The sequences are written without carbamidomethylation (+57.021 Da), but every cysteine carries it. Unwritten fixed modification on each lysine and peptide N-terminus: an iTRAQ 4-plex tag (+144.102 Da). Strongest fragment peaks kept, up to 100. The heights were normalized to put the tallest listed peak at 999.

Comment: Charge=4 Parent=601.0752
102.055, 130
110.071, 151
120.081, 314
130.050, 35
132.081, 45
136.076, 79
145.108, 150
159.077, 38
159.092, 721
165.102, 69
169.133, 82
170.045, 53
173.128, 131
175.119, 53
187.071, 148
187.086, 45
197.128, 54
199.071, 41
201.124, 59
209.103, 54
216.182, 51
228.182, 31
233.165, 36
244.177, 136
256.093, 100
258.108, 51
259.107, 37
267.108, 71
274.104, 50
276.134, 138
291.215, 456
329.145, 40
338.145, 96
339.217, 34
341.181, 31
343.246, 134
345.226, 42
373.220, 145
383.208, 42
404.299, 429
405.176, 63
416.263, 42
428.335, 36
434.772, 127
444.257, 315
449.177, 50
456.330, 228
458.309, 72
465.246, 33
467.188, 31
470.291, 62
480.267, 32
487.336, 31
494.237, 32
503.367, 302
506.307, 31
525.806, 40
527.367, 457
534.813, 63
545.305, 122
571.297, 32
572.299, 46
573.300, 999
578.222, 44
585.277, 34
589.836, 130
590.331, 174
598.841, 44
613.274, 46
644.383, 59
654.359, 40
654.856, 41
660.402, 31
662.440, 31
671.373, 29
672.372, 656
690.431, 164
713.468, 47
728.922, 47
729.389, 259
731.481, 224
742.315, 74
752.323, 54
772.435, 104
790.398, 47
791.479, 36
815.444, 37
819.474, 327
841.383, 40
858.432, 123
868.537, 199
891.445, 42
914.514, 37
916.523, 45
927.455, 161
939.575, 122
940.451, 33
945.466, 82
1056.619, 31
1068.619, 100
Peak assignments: 291.215 (y(1)); 404.299 (y(2)); 503.367 (y(3)); 731.481 (y(5)); 868.537 (y(6)); 434.772 (y(6)^2+); 939.575 (y(7)); 470.291 (y(7)^2+); 1068.619 (y(8)); 534.813 (y(8)^2+); 598.841 (y(9)^2+); 728.922 (y(11)^2+); 772.435 (y(12)^2+); 244.177 (b(1)); 373.220 (b(2)); 444.257 (b(3)); 573.300 (b(4)); 672.372 (b(5)); 729.389 (b(6)); 858.432 (b(7)); 945.466 (b(8)); 713.468 (y(5)-H2O); 525.806 (y(8)-H2O^2+); 589.836 (y(9)-H2O^2+); 590.331 (y(9)-NH3^2+); 654.359 (b(5)-H2O); 927.455 (b(8)-H2O); 216.182 (a(1)); 345.226 (a(2)); 416.263 (a(3)); 545.305 (a(4)); 159.077 (int(GE-CO)); 173.128 (int(SL-CO)); 187.071 (int(GE)); 201.124 (int(SL)); 209.103 (int(AH)); 256.093 (int(GES-H2O)); 258.108 (int(QE)); 267.108 (int(HE)); 274.104 (int(GES)); 276.134 (int(FQ)); 329.145 (int(QEA)); 338.145 (int(EAH)); 405.176 (int(FQE)); 465.246 (int(HEVV)); 467.188 (int(EAHE)); 102.055 (immonium E); 110.071 (immonium H); 120.081 (immonium F); 145.108 (cleaved tag)
Hits:
* VEAEVGESLFQEAHEVVLK (99%)
Modified residues: only the fixed ones
Calculated mass: 2400.2780 Da
Precursor mass error: -2.6 ppm
Bond coverage: 16 of 18
Species: Mus musculus
Order not fixed by the main ion series: L9-F10, E15-V16

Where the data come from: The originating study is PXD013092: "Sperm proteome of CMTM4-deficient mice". The sample under study is from Mus musculus. Sample conditions: material: sperm; itraq mix: Cmtm4 knockout and wild type. Peptides were generated by digestion with trypsin. Instrument: Q Exactive.